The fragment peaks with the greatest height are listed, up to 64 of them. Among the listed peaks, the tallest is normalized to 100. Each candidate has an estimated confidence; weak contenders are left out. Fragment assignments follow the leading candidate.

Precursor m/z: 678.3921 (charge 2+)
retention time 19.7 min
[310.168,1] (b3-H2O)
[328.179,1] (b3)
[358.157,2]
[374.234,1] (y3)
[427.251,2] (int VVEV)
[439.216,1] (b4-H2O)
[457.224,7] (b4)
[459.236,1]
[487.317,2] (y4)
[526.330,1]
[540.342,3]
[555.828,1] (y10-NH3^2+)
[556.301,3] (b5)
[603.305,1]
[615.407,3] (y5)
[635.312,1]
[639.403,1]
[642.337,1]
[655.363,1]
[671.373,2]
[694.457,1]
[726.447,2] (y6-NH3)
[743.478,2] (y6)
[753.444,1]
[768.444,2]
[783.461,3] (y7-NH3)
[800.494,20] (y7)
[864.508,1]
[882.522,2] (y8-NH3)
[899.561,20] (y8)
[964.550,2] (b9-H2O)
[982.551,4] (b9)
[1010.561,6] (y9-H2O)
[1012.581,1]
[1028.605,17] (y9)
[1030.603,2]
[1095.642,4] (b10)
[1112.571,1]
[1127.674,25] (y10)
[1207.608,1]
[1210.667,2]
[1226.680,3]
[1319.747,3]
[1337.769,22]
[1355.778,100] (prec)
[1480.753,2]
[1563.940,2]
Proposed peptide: EVVEVGQKLINK
Est. probability: 99%
Mods: none | Molecular formula: C60H106N16O19 | Share of listed intensity explained: 80% | From protein: STE20-like serine/threonine-protein kinase (SLK, Q9H2G2) | Protein positions: 576-587 | Order taken from the database: E1-V2, N11-K12

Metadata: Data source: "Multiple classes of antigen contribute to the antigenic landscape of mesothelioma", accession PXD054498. The origin of the sample is Homo sapiens. The spectra come from peptides that were not subjected to protease digestion. Spectra were acquired on Bruker Daltonics timsTOF series.